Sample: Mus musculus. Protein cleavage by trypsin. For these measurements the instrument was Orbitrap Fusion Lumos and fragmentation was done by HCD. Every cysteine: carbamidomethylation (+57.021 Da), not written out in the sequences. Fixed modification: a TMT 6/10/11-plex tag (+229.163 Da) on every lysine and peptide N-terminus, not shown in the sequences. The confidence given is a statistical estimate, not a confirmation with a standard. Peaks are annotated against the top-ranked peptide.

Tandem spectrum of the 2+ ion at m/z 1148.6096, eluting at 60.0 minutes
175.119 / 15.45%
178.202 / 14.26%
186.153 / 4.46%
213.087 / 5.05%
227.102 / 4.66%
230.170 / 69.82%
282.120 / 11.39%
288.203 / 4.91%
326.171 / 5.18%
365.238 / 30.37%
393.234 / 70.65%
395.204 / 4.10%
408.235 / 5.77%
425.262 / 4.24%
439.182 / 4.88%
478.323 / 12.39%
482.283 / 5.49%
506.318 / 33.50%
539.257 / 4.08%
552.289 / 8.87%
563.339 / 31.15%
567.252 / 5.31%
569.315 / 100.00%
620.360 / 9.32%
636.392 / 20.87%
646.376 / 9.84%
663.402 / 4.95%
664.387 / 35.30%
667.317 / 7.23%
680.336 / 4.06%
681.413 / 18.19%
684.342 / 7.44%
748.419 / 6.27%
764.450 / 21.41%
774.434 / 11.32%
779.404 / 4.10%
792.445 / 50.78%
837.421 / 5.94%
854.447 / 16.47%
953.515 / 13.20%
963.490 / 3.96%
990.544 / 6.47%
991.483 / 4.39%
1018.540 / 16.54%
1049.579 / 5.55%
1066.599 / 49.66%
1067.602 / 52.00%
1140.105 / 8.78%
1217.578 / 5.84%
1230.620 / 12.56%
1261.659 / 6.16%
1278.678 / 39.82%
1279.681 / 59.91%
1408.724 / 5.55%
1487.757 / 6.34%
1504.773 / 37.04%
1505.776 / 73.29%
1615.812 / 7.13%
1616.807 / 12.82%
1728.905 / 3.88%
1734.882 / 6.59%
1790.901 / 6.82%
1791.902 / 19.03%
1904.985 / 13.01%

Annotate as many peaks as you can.
175.12	y1
288.20	y2
425.26	y3
482.28	y4
569.32	y5
684.34	y6
854.45	y8
953.52	y9
1066.60	y10
1278.68	y12
1504.77	y14
1790.90	y17
393.23	b1
506.32	b2
563.34	b3
664.39	b4
792.45	b5
1018.54	b7
1230.62	b9
408.24	y3-NH3
552.29	y5-NH3
667.32	y6-NH3
837.42	y8-NH3
1049.58	y10-NH3
1261.66	y12-NH3
1487.76	y14-NH3
1615.81	y15-NH3
646.38	b4-H2O
774.43	b5-H2O
365.24	a1
478.32	a2
636.39	a4
764.45	a5
990.54	a7
1140.11	precursor-NH3(2+)
213.09	internal-PD
227.10	internal-PE
282.12	internal-SGH
326.17	internal-PDI
395.20	internal-SGHI
439.18	internal-PEPD
230.17	intact tag
1067.60	y10 M+1
1279.68	y12 M+1
1616.81	y15-NH3 M+1

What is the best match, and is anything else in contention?
1) YLGTQPEPDIVGLDSGHIR - 0.99

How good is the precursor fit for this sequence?
That is an error of -0.7 ppm, since the calculated m/z is 1148.6104.

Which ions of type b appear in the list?
b1, b2, b3, b4, b5, b7 and b9.